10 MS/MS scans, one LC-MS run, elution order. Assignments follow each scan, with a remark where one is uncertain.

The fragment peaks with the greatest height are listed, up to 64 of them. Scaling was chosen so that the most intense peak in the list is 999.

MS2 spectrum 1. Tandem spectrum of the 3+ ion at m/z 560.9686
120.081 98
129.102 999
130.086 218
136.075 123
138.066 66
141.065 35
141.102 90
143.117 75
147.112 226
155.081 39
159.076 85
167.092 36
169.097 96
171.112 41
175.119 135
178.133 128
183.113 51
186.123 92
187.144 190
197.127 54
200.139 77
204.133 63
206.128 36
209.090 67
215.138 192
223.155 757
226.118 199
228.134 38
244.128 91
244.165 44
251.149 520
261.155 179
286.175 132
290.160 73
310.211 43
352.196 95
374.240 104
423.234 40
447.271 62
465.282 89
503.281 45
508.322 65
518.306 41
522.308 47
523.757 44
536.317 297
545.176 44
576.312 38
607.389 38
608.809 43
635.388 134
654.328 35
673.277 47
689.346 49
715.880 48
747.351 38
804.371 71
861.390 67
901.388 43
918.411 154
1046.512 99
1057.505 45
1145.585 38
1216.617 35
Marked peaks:
129.10: y1-H2O
223.16: a2
251.15: b2
536.32: b5
147.11: y1
130.09: y1-NH3
215.14: IT internal
187.14: IT-CO internal
261.16: y2
918.41: y7
635.39: b6
286.18: TLA internal
374.24: y3
1046.51: y8
352.20: b3
244.13: y2-NH3
465.28: b4
200.14: LN-CO internal
143.12: AV-CO internal
804.37: y6
508.32: a5
447.27: b4-H2O
197.13: IT-H2O internal
689.35: y5
715.88: y12 2+
503.28: y4
523.76: y8 2+
608.81: y10 2+
901.39: y7-NH3
171.11: AV internal
518.31: b5-H2O
607.39: a6
228.13: LN internal
1145.59: y9
654.33: b11 2+
1216.62: y10
Matches:
1. HITLAVKNDE(cam)ELNK 70%

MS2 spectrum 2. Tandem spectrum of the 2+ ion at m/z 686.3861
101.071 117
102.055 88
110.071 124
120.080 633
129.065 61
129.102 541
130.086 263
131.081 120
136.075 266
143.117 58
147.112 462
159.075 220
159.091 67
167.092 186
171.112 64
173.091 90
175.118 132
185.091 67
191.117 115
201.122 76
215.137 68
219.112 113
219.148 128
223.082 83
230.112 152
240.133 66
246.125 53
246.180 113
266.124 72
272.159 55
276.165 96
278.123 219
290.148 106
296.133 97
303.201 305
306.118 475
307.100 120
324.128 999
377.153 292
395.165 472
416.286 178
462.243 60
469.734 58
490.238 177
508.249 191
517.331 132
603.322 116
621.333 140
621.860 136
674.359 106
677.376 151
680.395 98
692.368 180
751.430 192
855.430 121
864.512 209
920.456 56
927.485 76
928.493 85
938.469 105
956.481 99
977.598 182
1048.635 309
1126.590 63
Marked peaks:
324.13: b2
129.10: y1-H2O
306.12: b2-H2O
395.17: b3
147.11: y1
1048.64: y10
303.20: y3
377.15: b3-H2O
136.08: immonium Y
130.09: y1-NH3
864.51: y8
751.43: y7
508.25: b4
977.60: y9
692.37: b6
416.29: y4
490.24: b4-H2O
677.38: precursor-H2O 2+
621.33: b5
621.86: y11 2+
517.33: y5
110.07: immonium H
855.43: b7
603.32: b5-H2O
246.18: y2
674.36: b6-H2O
938.47: b8-H2O
956.48: b8
680.40: y6
296.13: a2
102.06: a1
266.12: H(cam)A internal
215.14: TL internal
171.11: LG internal
1126.59: b10
469.73: b8-H2O 2+
143.12: LG-CO internal
272.16: TLG internal
Matches:
1. EH(cam)ALLAYTLGVK 65%

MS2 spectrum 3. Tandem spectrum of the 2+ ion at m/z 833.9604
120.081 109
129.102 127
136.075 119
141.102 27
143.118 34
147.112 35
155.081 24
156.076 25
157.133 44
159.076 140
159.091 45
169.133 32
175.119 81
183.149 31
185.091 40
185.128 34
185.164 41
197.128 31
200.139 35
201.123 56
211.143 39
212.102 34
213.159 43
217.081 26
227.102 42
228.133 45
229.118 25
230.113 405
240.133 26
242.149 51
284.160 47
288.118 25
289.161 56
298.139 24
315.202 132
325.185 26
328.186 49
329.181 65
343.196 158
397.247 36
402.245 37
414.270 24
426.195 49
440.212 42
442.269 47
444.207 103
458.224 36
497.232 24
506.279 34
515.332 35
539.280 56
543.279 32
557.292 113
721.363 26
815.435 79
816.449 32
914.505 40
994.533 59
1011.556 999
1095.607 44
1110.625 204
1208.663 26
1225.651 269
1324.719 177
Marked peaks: none
Matches: none found

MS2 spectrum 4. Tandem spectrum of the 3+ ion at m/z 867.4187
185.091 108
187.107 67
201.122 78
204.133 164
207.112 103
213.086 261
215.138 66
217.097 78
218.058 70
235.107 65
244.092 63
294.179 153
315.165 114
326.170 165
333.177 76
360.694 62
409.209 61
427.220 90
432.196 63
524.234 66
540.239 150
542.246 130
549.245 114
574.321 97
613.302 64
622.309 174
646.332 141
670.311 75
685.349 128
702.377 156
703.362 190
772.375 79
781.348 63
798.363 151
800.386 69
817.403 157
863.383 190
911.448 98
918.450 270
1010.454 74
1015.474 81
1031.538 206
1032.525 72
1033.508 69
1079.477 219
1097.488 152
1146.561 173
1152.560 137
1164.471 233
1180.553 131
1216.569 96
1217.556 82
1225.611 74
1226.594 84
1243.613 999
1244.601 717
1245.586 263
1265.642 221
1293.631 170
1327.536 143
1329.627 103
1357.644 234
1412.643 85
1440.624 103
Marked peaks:
1243.61: y10
918.45: y7
213.09: PD internal
1357.64: b11
1079.48: b9-H2O
1031.54: y8
703.36: b6
863.38: b7
622.31: y10 2+
1146.56: y9
1293.63: b11-CH4SO
326.17: LPD internal
204.13: y1
817.40: y6
702.38: y5
1097.49: b9
540.24: b9-H2O 2+
646.33: b5
1180.55: b10-CH4SO
542.25: PDLTD internal
685.35: b6-H2O
315.17: y2-H2O
549.25: b9 2+
185.09: PD-CO internal
207.11: FS-CO internal
574.32: y4
427.22: PDLT internal
1226.59: y10-NH3
217.10: FS-H2O internal
333.18: y2
670.31: b11-H2O 2+
1010.45: b8
1225.61: y10-H2O
218.06: GC(cam) internal
800.39: y6-NH3
187.11: y1-NH3
215.14: LT internal
235.11: FS internal
613.30: y10-H2O 2+
432.20: b7 2+
244.09: DQ internal
409.21: y6 2+
Matches:
1. M(ox)RLTQGC(cam)FSFLPDLTDQQIEK(cam) 65%
2. M(ox)RLTQGC(cam)FSFLPDLTDQQIE(cam)K 10%
The fragments leave the site open.

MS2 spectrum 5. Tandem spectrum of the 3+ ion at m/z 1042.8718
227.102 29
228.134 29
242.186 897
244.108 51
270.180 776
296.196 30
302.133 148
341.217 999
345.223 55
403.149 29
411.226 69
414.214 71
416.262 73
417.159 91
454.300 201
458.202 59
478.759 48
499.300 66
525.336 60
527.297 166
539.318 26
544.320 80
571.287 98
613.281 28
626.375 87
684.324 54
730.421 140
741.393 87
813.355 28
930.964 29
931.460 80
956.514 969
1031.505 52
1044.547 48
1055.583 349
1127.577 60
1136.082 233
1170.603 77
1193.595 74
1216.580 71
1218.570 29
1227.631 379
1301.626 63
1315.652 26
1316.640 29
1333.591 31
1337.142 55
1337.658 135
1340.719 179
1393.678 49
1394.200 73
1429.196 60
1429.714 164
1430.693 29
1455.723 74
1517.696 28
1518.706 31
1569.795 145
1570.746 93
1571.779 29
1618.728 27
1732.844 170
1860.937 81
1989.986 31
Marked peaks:
341.22: b3
956.51: y9
242.19: a2
270.18: b2
1227.63: y12
1055.58: y10
1136.08: y21 2+
454.30: b4
1340.72: y13
1732.84: y16
527.30: y5-NH3
1569.80: y15
730.42: y7
626.38: b6
1860.94: y17
544.32: y5
1170.60: y11
1455.72: y14
1193.60: y22 2+
416.26: y4
1301.63: y24 2+
1429.20: y27 2+
525.34: b5
1127.58: y21-NH3 2+
345.22: y3
1337.14: y25 2+
1393.68: y26 2+
478.76: y9 2+
1989.99: y18
228.13: VQ internal
227.10: PE internal
930.96: y17 2+
539.32: PLAEK internal
Matches:
1. (cam)-VLAIATDDPLAEKYNDIGDVPESVQAGIR 70%

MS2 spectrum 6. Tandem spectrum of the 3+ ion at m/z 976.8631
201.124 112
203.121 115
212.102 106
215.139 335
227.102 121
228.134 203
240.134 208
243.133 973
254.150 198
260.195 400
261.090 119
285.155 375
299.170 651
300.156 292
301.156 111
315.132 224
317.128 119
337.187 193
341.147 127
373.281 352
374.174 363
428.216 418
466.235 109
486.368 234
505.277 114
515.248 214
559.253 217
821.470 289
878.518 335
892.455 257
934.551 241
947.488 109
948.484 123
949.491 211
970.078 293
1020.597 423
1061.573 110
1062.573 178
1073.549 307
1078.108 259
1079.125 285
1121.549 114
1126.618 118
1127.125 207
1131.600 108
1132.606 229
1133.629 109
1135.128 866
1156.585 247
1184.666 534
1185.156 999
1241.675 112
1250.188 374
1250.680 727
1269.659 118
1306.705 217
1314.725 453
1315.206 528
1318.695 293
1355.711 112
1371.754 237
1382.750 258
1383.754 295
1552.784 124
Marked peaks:
1135.13: y22 2+
1250.68: y24 2+ iso1
299.17: b3
1184.67: y23 2+
1314.73: y25 2+
1020.60: y20 2+
428.22: b4
260.20: y2
1250.19: y24 2+
374.17: IEM internal
373.28: y3
970.08: y19 2+
821.47: y16 2+
1078.11: y21 2+
934.55: y18 2+
486.37: y4
559.25: b5
1127.13: y22-NH3 2+ iso1
1126.62: y22-NH3 2+
1241.68: y24-NH3 2+
947.49: b18-H2O 2+
Matches:
1. GQIEMVNDTALIQAGDRVTASQAALLLK as its M+2 isotope 90%

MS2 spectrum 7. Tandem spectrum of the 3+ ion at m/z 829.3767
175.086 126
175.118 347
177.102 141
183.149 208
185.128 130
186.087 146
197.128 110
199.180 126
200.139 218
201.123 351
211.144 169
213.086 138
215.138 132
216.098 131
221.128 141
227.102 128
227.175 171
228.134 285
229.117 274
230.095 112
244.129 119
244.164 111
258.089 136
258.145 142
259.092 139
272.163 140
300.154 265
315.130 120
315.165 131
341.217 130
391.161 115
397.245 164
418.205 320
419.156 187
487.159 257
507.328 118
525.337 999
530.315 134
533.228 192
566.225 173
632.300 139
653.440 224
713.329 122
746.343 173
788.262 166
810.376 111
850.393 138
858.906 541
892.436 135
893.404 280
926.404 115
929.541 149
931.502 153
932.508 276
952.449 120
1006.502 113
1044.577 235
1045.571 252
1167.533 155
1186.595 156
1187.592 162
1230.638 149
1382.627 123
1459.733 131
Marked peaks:
525.34: y5
858.91: y14 2+
201.12: y2-NH3
487.16: PC(cam)ND internal
1045.57: y9 iso1
1044.58: y9
653.44: y6
200.14: y2-H2O
419.16: b4-H2O
566.23: b5-H2O
788.26: PC(cam)NDWD internal
1230.64: y10
929.54: y8
850.39: y14-NH3 2+
1459.73: y12
810.38: y13 2+
Matches:
1. N(deam)GYTFWPC(cam)NDWDFEKPPIAK 45%
2. N(deam)GYTFWPC(cam)NDWDFEKPPLAK 45%
I/L variants: identical fragment masses.

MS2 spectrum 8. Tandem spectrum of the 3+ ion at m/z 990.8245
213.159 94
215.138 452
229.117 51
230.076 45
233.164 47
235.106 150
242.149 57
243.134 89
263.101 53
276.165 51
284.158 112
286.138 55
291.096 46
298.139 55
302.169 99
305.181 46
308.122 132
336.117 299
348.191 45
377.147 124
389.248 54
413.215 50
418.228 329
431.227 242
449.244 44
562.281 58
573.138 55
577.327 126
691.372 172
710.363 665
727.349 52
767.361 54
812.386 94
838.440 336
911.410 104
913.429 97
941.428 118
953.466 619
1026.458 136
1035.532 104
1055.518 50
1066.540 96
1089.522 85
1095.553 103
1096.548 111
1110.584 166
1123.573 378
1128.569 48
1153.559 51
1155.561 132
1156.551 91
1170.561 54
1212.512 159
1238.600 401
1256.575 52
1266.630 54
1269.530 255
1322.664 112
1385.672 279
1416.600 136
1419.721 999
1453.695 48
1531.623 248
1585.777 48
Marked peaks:
953.47: y8
215.14: b2
1238.60: y11
1123.57: y10
838.44: y7
1385.67: y12
691.37: y6
1155.56: b11
577.33: y5
377.15: DFN internal
284.16: b3-H2O
302.17: b3
913.43: b9
1066.54: y9
562.28: y10 2+
286.14: DGI internal
389.25: y3
727.35: b14-NH3 2+
276.17: y2
1453.70: b14-NH3
1585.78: y14
348.19: SLF internal
Matches:
1. TLSSSTQAHIEIDSLFDGIDFNSTITR as its M+2 isotope 99%

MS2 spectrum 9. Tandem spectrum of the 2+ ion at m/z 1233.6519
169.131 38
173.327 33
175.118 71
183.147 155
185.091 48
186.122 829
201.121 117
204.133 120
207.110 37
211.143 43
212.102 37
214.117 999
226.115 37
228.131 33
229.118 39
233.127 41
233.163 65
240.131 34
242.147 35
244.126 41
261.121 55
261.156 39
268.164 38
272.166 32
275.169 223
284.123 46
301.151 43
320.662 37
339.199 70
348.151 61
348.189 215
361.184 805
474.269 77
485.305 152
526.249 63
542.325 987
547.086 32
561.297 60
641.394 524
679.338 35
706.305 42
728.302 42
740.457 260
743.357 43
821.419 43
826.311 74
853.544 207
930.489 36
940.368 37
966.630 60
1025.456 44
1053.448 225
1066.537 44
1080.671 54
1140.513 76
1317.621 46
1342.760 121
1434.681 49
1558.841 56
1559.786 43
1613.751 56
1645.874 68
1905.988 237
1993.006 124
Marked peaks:
214.12: b2
542.33: y6
186.12: a2
361.18: b3
641.39: y7
740.46: y8
1905.99: y18
275.17: y3
348.19: FIS internal
853.54: y9
183.15: PI-CO internal
485.31: y5
1993.01: y19
1342.76: y13
204.13: y2
201.12: IS internal
474.27: b4
339.20: GPIA internal
1645.87: y16
233.16: FI-CO internal
348.15: SPY internal
561.30: b5
966.63: y10
1613.75: b14
1558.84: y15
261.12: PY internal
1080.67: y11
185.09: SP internal
211.14: PI internal
821.42: b7
233.13: PY-CO internal
261.16: FI internal
268.16: GPI internal
242.15: IAG internal
228.13: NI internal
Matches:
1. (cam)-GVFISPYSSEFDNILVVGPIAGK 75%

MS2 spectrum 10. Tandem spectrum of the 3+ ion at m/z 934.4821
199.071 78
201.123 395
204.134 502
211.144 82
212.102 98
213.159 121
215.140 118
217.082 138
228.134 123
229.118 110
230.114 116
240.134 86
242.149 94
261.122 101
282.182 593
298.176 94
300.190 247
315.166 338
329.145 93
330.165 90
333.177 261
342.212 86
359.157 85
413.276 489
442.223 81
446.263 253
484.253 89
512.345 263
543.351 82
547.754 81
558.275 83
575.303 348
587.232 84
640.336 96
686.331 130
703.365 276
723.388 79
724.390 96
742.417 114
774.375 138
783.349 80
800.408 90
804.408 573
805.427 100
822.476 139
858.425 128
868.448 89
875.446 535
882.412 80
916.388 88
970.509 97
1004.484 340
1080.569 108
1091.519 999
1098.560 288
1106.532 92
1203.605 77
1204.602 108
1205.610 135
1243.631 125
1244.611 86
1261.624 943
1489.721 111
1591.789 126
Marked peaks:
1091.52: y9
1261.62: y11
282.18: b3-H2O
804.41: y6
875.45: y7
413.28: b4
201.12: b2
575.30: y4
1004.48: y8
315.17: y2-H2O
1098.56: b10
703.37: y5
512.35: b5
333.18: y2
446.26: y3
300.19: b3
822.48: b8-H2O
217.08: TD internal
1205.61: y10 iso1
686.33: y5-NH3
858.43: y7-NH3
1243.63: y11-H2O
213.16: VL internal
215.14: LT internal
230.11: TQ internal
1489.72: y13
229.12: VE internal
1080.57: b10-H2O
1204.60: y10
212.10: TQ-H2O internal
724.39: b7-NH3
329.15: VND internal
330.17: LTD internal
1244.61: y11-NH3
359.16: TQE internal
558.28: y4-NH3
199.07: TD-H2O internal
Matches:
1. VTVLVNDVEELTDIGLSEATQELE(cam)K 50%
2. VTVLVNDVEELTDIGLSEATQELEK(cam) 25%
The fragments leave the site open.

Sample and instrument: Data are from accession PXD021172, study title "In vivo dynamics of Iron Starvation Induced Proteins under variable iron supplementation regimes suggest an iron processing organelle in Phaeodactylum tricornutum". The sample comes from Phaeodactylum tricornutum. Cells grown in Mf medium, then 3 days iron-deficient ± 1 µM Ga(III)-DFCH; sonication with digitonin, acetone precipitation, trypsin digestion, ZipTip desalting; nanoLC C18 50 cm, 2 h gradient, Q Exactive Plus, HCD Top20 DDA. Enzymatic digestion was performed using trypsin. Recorded on Q Exactive Plus.